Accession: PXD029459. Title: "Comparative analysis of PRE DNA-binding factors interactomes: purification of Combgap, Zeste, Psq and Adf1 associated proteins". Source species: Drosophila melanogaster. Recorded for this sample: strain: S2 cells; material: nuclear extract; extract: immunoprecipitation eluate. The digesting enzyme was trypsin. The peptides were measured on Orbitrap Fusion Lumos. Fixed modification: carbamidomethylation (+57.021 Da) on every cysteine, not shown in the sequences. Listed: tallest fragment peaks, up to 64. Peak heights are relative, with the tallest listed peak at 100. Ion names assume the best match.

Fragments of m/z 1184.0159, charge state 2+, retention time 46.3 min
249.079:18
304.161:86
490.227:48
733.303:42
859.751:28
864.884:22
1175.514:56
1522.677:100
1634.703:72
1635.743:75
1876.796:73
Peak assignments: y2+ 304.16 | y4+ 490.23 | y6+ 733.30 | precursor-NH3++ 1175.51 | y12+ 1522.68 | b14+ 1634.70
Sequence: LSEEEAADRFEEIDQDADER
Reliability: possible, 60%
Lower-ranked matches: none
Neutral mass: 2366.017 Da